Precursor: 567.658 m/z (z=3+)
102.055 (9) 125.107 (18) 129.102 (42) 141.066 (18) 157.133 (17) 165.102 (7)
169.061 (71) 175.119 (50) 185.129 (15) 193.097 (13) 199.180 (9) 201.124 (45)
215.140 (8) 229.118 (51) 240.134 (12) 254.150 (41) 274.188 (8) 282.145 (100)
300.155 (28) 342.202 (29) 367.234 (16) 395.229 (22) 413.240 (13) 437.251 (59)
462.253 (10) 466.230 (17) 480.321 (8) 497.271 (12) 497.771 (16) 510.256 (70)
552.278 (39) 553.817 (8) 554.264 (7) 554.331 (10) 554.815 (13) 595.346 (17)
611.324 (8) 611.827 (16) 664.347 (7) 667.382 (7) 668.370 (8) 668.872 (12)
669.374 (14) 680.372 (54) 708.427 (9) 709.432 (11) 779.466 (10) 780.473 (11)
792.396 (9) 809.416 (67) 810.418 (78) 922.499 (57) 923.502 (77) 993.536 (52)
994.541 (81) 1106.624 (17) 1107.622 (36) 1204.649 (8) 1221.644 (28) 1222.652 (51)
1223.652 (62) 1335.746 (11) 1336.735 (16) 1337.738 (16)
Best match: LT[Dehydrated]GLLDLALEKDYVR (prob. 60%)
Annotation: 175.12 (y1) | 274.19 (y2) | 437.25 (y3) | 552.28 (y4) | 680.37 (y5) | 809.42 (y6) | 922.50 (y7) | 993.54 (y8) | 497.27 (y8^2) | 1106.62 (y9) | 553.82 (y9^2) | 1221.64 (y10) | 611.32 (y10^2) | 254.15 (b3) | 367.23 (b4) | 480.32 (b5) | 595.35 (b6) | 708.43 (b7) | 779.47 (b8) | 792.40 (y6-17) | 300.16 (int(DLA)) | 342.20 (int(LLD)) | 413.24 (int(LDLA)) | 102.06 (Imm-E)

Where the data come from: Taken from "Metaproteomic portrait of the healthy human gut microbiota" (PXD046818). Proteolysis was carried out with trypsin. Instrument: orbitrap; fragmentation: HCD.